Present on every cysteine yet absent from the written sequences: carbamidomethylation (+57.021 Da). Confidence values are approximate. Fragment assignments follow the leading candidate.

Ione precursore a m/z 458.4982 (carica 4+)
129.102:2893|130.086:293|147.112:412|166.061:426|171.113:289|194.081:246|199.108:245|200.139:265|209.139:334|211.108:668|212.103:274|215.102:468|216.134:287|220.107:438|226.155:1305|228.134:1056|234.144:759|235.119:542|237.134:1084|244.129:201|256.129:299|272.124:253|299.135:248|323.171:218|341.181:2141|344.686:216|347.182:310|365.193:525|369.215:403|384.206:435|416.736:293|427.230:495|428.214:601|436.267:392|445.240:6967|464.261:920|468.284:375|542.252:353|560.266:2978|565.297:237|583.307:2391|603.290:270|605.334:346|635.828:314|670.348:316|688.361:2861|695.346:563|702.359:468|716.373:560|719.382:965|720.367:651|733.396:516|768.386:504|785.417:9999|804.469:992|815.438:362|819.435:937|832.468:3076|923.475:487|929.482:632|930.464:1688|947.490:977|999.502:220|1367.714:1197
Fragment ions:
  147.11 y1
  234.14 y2
  445.24 y4
  560.27 y5
  688.36 y6
  344.69 y6^2
  785.42 y7
  999.50 y9
  635.83 y12^2
  1367.71 y13
  228.13 b2
  464.26 b4
  719.38 b7
  832.47 b8
  416.74 b8^2
  129.10 y1-H2O
  130.09 y1-NH3
  216.13 y2-H2O
  427.23 y4-H2O
  428.21 y4-NH3
  542.25 y5-H2O
  272.12 y5-NH3^2
  670.35 y6-H2O
  768.39 y7-NH3
  384.21 y7-H2O^2
  211.11 b2-NH3
  323.17 b6-NH3^2
  702.36 b7-NH3
  815.44 b8-NH3
  733.40 b14-H2O^2
  200.14 a2
  436.27 a4
  804.47 a8
  171.11 internal GL
  199.11 internal PT
  209.14 internal VH-CO
  212.10 internal PN
  215.10 internal VD
  226.16 internal PK
  235.12 internal HP
  237.13 internal VH
  244.13 internal KD
  256.13 internal PTG
  299.14 internal PNS
  341.18 internal DPK
  365.19 internal QVH
  369.22 internal PTGL
  468.28 internal PTGLV
  583.31 internal PTGLVD
Best candidate: VQVHPTGLVDPKDPNSK
P(correct): 0.98
Modified residues: none
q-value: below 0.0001
Neutral mass: 1829.964 Da

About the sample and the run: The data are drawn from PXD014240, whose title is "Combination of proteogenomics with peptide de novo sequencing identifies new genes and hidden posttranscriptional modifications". Origin (species): Sordaria macrospora. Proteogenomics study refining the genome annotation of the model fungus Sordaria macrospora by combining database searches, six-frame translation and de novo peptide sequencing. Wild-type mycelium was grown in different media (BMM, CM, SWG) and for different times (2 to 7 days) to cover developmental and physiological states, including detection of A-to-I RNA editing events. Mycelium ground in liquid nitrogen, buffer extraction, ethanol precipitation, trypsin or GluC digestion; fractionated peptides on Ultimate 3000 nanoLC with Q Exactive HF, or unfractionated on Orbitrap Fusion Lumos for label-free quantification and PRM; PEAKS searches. Sample details: strain: R19027 (wild type); genotype: wild type; genome: PRJNA391581; material: mycelium; time: 7 days; medium: BMM liquid medium; method: trypsin digestion, pH 8. Proteins were proteolysed with trypsin.